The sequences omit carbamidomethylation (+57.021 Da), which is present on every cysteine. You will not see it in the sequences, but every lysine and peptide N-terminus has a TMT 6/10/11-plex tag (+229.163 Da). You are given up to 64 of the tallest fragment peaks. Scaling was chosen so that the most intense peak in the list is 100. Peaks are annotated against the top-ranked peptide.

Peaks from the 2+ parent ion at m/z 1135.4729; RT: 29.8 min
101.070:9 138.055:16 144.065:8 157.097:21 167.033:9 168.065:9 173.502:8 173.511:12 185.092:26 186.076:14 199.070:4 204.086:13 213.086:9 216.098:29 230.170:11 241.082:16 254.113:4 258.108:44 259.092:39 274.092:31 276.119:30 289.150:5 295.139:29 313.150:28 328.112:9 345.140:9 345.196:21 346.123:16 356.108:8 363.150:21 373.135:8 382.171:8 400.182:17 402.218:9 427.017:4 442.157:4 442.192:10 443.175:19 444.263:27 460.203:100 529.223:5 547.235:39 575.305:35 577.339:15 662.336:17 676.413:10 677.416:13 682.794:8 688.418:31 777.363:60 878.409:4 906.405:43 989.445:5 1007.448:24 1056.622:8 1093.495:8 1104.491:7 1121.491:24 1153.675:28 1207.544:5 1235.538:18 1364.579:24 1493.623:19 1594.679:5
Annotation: 101.070 immonium Q; 157.097 SP-CO internal; 185.092 SP internal; 216.098 TN internal; 230.170 whole tag; 258.108 y2-H2O; 259.092 y2-NH3; 276.119 y2; 295.139 PSQ-H2O internal; 313.150 PSQ internal; 345.140 y3-H2O; 345.196 b1; 346.123 y3-NH3; 363.150 y3; 373.135 NEE internal; 400.182 SPSQ internal; 442.192 y4-H2O; 443.175 y4-NH3; 444.263 b2; 460.203 y4; 529.223 y5-H2O; 547.235 y5; 575.305 b3; 662.336 b4; 777.363 b5; 878.409 a6; 906.405 b6; 989.445 b7-H2O; 1007.448 b7; 1093.495 a8; 1121.491 b8; 1207.544 a9; 1235.538 b9; 1364.579 b10; 1493.623 b11; 1594.679 b12
Suggested sequence: DVMSDETNNEETESPSQE, high, 99%
Chemical formula: C86[13C]4H141N22[15N]O43S; Calculated mass: 2268.9379 Da; From protein: Microtubule-associated protein 1B (MAP1B, P46821); Taxon: Homo sapiens; Cleavage: one end was not made by the enzyme; Residues the ladder does not order: Q17-E18

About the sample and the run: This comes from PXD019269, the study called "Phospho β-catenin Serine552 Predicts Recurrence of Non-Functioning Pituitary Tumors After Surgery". The sample material stems from Homo sapiens. Digested with trypsin. MS2 spectra: HCD, acquired on LTQ Orbitrap.